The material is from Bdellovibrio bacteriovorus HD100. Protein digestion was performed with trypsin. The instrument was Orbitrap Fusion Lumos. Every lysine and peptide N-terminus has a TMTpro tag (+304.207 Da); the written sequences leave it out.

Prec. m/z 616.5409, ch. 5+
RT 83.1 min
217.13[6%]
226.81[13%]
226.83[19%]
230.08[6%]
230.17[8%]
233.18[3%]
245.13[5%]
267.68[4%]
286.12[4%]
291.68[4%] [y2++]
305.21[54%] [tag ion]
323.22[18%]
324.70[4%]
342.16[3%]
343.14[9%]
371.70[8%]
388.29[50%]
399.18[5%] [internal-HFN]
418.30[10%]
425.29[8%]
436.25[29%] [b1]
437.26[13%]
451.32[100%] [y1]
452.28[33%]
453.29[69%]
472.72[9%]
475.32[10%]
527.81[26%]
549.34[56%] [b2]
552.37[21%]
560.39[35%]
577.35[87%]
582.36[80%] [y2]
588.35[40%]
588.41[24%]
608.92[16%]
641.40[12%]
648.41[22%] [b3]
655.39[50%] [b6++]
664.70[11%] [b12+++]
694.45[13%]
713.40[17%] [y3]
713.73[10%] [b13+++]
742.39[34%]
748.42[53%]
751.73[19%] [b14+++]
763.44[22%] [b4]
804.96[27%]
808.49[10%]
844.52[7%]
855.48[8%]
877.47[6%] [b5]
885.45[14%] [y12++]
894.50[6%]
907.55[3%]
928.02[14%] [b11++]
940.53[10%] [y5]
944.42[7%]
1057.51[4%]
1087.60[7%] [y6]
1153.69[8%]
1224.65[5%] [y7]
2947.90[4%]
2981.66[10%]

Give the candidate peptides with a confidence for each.
MLVDNKPFTEAHFNLMMK
P(correct): 0.99
Alternatives: none